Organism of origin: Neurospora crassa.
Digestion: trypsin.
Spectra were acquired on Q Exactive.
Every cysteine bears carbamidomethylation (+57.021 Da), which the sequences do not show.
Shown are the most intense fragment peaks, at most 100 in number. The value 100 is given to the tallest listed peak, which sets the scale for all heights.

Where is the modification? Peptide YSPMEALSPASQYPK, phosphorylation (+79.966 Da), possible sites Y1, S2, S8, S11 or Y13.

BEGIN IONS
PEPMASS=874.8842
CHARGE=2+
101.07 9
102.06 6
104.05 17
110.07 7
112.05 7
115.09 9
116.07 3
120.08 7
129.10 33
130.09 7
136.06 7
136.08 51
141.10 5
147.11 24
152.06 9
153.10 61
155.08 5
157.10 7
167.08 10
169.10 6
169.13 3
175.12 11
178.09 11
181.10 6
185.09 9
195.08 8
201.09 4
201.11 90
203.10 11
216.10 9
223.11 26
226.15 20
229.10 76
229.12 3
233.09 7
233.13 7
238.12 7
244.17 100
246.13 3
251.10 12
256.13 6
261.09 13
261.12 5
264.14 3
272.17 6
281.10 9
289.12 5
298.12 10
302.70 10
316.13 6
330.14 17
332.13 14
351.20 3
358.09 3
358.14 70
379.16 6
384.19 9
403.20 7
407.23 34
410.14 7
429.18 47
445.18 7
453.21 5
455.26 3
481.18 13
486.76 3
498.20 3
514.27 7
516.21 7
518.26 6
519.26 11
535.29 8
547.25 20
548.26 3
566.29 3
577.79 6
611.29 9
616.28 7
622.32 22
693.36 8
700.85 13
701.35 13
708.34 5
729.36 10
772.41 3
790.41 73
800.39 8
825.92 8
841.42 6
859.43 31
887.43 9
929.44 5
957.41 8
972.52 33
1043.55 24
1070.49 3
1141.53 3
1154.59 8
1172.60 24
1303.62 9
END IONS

The modification is assigned to S8: YSPMEALS(ph)PASQYPK. With the modification on S8 there is a fit to y5 at 622.32, y6 at 693.36 and y7 at 790.41; with it on S11 there is not. Agreement with y3 at 407.23, y5 at 622.32 and y7 at 790.41 is found for S8 but not for Y13. Take b2 at 251.10, y8 at 957.41 and y9 at 1070.49: this evidence fits S8 and not S2.

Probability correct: 99%
Peaks accounted for: 101.07 imm(Q) | 102.06 imm(E) | 104.05 imm(M) | 129.10 y1-H2O | 130.09 y1-NH3 | 136.08 imm(Y) | 147.11 y1 | 223.11 a2 | 226.15 y2-H2O | 233.09 b2-H2O | 238.12 internal PAS-H2O | 244.17 y2 | 251.10 b2 | 256.13 internal PAS | 316.13 internal SPM | 330.14 b3-H2O | 332.13 internal MEA | 358.14 internal PME | 379.16 internal SQY | 384.19 internal PASQ | 407.23 y3 | 429.18 internal PMEA | 445.18 internal SPME | 486.76 y9-H3PO4^2 | 518.26 y4-NH3 | 535.29 y4 | 547.25 internal PASQY | 622.32 y5 | 693.36 y6 | 700.85 y13-H3PO4^2 | 701.35 y13-H3PO4^2 isotope | 790.41 y7 | 859.43 y8-H3PO4 | 957.41 y8 | 972.52 y9-H3PO4 | 1043.55 y10-H3PO4 | 1070.49 y9 | 1141.53 y10 | 1172.60 y11-H3PO4